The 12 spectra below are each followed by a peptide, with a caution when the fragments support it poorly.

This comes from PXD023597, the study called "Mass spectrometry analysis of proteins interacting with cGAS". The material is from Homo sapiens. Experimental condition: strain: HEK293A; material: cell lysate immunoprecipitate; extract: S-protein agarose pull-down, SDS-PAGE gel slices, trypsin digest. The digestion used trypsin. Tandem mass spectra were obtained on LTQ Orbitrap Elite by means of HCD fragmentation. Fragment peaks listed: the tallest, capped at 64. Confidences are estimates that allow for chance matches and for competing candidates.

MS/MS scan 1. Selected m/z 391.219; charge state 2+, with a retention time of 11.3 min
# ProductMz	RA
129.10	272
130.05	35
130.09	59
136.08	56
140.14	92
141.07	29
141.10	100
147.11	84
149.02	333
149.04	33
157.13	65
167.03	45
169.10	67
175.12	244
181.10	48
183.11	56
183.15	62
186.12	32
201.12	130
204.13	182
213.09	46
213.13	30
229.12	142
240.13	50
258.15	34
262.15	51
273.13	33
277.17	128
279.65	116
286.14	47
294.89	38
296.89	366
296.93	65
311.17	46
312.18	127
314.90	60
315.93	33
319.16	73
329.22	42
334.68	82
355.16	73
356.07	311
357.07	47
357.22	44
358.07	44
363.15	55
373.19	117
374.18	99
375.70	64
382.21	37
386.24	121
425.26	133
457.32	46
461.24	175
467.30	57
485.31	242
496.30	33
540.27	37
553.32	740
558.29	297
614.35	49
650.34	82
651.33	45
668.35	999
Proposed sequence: IDGALHR (confidence 99%)
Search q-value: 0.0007
Protein match: tRNA methyltransferase 10 homolog C (TRMT10C, Q7L0Y3)
Peak assignments:
668.35 → y6
553.32 → y5
175.12 → y1
229.12 → b2
425.26 → y3
201.12 → a2
277.17 → y5^2
312.18 → y2
334.68 → y6^2
650.34 → y6-H2O
286.14 → b3
651.33 → y6-NH3
382.21 → prec-H2O^2
258.15 → a3
496.30 → y4

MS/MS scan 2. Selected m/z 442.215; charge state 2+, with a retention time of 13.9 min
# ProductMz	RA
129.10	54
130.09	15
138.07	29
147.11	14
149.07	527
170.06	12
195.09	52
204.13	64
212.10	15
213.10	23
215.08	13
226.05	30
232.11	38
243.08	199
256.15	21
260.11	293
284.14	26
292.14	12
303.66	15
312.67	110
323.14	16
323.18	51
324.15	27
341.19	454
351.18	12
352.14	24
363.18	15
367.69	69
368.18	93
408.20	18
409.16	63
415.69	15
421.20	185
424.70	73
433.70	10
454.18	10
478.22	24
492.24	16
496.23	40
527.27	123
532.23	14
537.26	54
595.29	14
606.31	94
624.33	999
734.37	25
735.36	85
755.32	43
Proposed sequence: MQPWHGK (confidence 99%)
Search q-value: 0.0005
Protein match: Cyclic GMP-AMP synthase (CGAS, Q8N884)
Peak assignments:
624.33 → y5
341.19 → y3
260.11 → b2
243.08 → b2-NH3
421.20 → int PWH
527.27 → y4
312.67 → y5^2
368.18 → y6-NH3^2
735.36 → y6-NH3
204.13 → y2
129.10 → y1-H2O
195.09 → int HG
232.11 → a2
324.15 → int WH
284.14 → int PW
478.22 → int PWHG
256.15 → int PW-CO
130.09 → y1-NH3
147.11 → y1
433.70 → prec-NH3^2

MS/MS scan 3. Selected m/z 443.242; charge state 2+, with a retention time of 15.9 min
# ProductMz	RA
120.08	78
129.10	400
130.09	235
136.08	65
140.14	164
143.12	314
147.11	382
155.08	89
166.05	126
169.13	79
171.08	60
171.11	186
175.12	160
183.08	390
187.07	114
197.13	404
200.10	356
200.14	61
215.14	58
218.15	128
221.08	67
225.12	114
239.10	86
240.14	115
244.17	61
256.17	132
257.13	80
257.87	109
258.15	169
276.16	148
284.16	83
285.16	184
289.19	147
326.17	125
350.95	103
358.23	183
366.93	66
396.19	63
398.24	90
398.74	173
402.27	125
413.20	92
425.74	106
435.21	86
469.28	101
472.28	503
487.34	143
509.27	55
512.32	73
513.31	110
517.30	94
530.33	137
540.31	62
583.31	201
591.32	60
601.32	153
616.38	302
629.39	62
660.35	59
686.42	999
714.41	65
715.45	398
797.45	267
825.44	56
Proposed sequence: QVGLPESR (confidence 45%); or MHERIAK via the M+1 peak (confidence 15%)
More than one sequence is compatible with the scan.
Peak assignments (first sequence):
583.31 → y5-H2O
285.16 → b3
175.12 → y1
601.32 → y5
398.24 → b4
200.14 → a2

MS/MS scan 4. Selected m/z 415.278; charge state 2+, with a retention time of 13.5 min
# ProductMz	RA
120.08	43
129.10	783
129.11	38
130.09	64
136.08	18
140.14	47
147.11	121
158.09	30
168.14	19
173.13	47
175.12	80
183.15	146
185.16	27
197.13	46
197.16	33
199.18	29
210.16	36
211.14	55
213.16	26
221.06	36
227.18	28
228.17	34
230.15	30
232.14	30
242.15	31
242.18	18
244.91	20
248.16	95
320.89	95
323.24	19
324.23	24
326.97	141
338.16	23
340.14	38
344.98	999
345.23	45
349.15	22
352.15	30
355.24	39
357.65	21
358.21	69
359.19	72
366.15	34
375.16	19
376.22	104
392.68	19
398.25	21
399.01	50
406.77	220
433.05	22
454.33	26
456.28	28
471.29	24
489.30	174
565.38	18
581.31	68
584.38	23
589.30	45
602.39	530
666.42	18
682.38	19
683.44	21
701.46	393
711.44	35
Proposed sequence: KVLIQTK (confidence 99%)
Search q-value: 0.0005
Protein match: Heat shock protein 75 kDa, mitochondrial (TRAP1, Q12931)
Peak assignments:
129.10 → y1-H2O
602.39 → y5
701.46 → y6
406.77 → prec-NH3^2
489.30 → y4
147.11 → y1
376.22 → y3
248.16 → y2
359.19 → y3-NH3
358.21 → y3-H2O
130.09 → y1-NH3
211.14 → b2-NH3
355.24 → int LIQ
210.16 → b2-H2O
228.17 → b2
230.15 → y2-H2O
456.28 → int LIQT
471.29 → y4-H2O
324.23 → b3-NH3
584.38 → y5-H2O
683.44 → b6
323.24 → b3-H2O
565.38 → b5-NH3
666.42 → b6-NH3

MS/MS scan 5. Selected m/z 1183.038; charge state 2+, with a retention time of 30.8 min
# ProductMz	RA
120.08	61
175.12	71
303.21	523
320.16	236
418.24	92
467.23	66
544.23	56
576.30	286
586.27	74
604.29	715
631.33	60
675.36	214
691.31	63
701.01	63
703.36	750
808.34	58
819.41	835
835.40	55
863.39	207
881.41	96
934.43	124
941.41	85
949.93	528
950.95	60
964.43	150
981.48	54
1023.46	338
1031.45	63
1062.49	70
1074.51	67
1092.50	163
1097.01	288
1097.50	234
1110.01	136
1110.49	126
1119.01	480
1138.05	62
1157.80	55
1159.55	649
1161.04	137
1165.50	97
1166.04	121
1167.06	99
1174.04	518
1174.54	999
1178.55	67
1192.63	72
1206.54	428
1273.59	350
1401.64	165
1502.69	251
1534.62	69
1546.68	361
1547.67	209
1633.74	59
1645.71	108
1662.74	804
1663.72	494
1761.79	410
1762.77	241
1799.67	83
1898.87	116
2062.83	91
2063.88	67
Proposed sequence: TAFFHVC[Carbamidomethyl]TQNPQDSQWDRK (confidence 99%)
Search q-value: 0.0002
Protein match: Cyclic GMP-AMP synthase (CGAS, Q8N884)
Peak assignments:
1174.54 → prec-NH3^2
819.41 → y6
1662.74 → y13
703.36 → b6
604.29 → b5
1159.55 → y9
949.93 → y15^2
303.21 → y2
1174.04 → prec-H2O^2
1206.54 → b10
1761.79 → b15
1546.68 → b13
1273.59 → y10
1023.46 → y16^2
1097.01 → y17^2
576.30 → a5
1502.69 → y12
320.16 → b3
675.36 → a6
863.39 → b7
1401.64 → y11
1092.50 → b9
964.43 → b8
1110.01 → b18^2
934.43 → y7
1898.87 → y15
1645.71 → y13-NH3
881.41 → y14^2
418.24 → y3
2062.83 → b17
941.41 → y15-NH3^2
586.27 → b5-H2O
1062.49 → y8
1178.55 → a10
467.23 → b4
120.08 → imm. F
1633.74 → b14
808.34 → b14-H2O^2
544.23 → int FHVC[Carbamidomethyl]

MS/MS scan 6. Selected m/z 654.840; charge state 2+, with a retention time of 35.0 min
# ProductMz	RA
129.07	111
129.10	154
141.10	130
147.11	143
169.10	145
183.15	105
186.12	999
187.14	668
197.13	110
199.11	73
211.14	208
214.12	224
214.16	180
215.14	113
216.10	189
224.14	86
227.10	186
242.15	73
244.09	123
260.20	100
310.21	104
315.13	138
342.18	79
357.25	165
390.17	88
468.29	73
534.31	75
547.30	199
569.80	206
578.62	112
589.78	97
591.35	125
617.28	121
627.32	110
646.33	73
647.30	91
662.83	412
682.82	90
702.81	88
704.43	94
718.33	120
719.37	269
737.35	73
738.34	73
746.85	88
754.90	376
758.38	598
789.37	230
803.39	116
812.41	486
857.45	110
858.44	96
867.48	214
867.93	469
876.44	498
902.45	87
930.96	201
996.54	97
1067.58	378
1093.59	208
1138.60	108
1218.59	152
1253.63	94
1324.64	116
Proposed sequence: TNPEYIYAPLK (confidence 90%)
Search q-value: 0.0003
Protein match: NF-kappa-B-repressing factor (NKRF, O15226)
Peak assignments:
1093.59 → y9
547.30 → y9^2
216.10 → b2
357.25 → y3
129.10 → y1-H2O
147.11 → y1
591.35 → y5
260.20 → y2
996.54 → y8
704.43 → y6
646.33 → prec-NH3^2

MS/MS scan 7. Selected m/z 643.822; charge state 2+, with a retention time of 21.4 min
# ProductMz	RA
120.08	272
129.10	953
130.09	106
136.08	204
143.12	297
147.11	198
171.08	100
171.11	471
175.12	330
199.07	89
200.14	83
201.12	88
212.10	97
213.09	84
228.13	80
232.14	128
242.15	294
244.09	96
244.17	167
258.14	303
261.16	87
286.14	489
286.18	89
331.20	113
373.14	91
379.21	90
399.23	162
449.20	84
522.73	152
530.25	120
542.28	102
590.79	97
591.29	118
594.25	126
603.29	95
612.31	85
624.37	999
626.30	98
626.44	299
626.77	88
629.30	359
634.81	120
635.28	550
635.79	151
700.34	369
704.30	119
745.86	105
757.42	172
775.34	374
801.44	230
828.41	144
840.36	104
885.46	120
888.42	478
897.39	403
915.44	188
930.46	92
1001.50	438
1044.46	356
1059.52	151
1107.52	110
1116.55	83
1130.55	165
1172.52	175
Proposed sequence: DLGLETTSAHSR (confidence 90%)
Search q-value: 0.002
Protein match: Protein FAM201A (FAM201A, Q5SY85)
Peak assignments:
286.14 → b3
888.42 → b9
1001.50 → y9
629.30 → b6
175.12 → y1
258.14 → a3
399.23 → b4
634.81 → prec-H2O^2
201.12 → a2

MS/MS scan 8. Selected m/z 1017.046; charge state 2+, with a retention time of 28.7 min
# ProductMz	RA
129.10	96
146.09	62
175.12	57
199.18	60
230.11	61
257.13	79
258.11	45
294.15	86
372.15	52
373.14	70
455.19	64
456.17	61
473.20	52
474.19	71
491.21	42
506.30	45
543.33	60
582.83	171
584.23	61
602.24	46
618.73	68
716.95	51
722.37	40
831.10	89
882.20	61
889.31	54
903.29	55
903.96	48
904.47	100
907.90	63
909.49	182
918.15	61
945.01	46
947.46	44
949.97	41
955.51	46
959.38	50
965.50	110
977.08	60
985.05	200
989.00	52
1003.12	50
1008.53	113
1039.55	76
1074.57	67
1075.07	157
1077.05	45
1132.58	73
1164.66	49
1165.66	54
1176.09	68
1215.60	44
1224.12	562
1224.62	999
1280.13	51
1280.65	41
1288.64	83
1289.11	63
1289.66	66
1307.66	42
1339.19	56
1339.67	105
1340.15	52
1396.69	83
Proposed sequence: IIKEEINDIKDTDVIM[Oxidation]K (confidence 90%)
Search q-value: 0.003
Protein match: Cyclic GMP-AMP synthase (CGAS, Q8N884)
Peak assignments:
985.05 → prec-CH4SO^2
1008.53 → prec-NH3^2
965.50 → y8
904.47 → y15^2 13C
129.10 → y1-H2O
294.15 → y2
1289.66 → y11-H2O
199.18 → a2
903.96 → y15^2
955.51 → b8
506.30 → y4
1307.66 → y11
722.37 → y6

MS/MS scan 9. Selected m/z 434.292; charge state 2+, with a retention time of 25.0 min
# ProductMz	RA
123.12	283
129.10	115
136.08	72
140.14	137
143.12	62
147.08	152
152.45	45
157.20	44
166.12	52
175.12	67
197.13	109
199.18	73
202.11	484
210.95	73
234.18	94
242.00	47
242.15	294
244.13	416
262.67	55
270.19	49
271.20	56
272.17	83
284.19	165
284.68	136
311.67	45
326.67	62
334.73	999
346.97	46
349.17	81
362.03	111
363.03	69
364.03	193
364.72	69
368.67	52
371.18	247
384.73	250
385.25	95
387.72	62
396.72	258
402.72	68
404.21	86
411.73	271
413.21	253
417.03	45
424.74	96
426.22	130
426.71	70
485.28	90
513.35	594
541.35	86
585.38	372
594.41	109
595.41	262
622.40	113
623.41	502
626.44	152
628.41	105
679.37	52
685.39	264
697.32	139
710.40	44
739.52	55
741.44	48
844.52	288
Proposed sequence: QLLKLPR (confidence 85%)
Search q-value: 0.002
Protein match: N-acetyltransferase 8 (NAT8, Q9UHE5)
Peak assignments:
513.35 → y4
242.15 → b2
626.44 → y5
385.25 → y3
272.17 → y2
175.12 → y1
739.52 → y6

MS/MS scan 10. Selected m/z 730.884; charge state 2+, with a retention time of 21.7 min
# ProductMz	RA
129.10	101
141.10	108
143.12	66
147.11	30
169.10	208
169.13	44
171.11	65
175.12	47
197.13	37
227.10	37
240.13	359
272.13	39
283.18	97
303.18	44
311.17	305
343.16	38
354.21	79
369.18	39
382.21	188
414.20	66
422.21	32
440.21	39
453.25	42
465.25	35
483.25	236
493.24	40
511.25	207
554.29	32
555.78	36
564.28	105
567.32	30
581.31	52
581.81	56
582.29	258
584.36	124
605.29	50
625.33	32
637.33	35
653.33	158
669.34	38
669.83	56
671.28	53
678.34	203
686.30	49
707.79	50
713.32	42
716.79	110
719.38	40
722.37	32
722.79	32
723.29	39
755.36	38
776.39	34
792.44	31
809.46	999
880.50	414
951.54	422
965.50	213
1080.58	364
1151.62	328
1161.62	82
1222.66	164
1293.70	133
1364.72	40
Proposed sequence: GLEPVPIQHNGGSR (confidence 90%)
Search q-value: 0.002
Protein match: Isoform 2 of BRCA2 and CDKN1A-interacting protein (BCCIP, Q9P287-2)
Peak assignments:
483.25 → y9^2
965.50 → y9
1161.62 → y11
143.12 → a2
171.11 → b2
581.81 → y11^2 13C
581.31 → y11^2
175.12 → y1
369.18 → y7-H2O^2
755.36 → y7
722.37 → prec-NH3^2

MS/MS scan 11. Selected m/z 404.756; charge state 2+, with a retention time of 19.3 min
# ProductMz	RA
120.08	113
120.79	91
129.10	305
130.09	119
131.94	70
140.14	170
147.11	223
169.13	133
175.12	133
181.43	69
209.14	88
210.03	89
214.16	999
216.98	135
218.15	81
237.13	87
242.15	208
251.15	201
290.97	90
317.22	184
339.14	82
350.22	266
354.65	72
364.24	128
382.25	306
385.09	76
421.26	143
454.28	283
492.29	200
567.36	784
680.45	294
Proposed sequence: QILHLGK (confidence 98%)
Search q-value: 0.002
Protein match: Interleukin-1 receptor-like 2 (IL1RL2, Q9HB29)
Peak assignments:
214.16 → a2
567.36 → y5
129.10 → y1-H2O
680.45 → y6
454.28 → y4
147.11 → y1
242.15 → b2
251.15 → int LH
492.29 → b4
317.22 → y3
421.26 → int LHLG
130.09 → y1-NH3

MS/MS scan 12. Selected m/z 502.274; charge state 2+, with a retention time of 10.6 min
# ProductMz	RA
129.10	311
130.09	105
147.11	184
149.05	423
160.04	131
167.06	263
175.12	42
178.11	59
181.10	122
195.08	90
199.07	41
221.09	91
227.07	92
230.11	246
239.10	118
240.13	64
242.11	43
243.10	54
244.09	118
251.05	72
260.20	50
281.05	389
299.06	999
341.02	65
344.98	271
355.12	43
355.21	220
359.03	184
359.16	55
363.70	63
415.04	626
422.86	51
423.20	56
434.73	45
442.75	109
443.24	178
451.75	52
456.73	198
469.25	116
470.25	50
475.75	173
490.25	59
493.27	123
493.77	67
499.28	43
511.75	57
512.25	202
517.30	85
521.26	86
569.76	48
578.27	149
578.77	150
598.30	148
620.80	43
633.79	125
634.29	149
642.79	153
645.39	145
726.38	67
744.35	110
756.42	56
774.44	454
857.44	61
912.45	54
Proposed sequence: TQEKEQIK (confidence 99%)
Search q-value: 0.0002
Protein match: Keratin, type II cytoskeletal 8 (KRT8, P05787)
Peak assignments:
774.44 → y6
129.10 → y1-H2O
230.11 → b2
147.11 → y1
443.24 → y7-NH3^2
645.39 → y5
493.27 → prec-H2O^2
744.35 → b6
442.75 → y7-H2O^2
130.09 → y1-NH3
517.30 → y4
493.77 → prec-NH3^2
857.44 → b7
359.16 → b3
451.75 → y7^2
260.20 → y2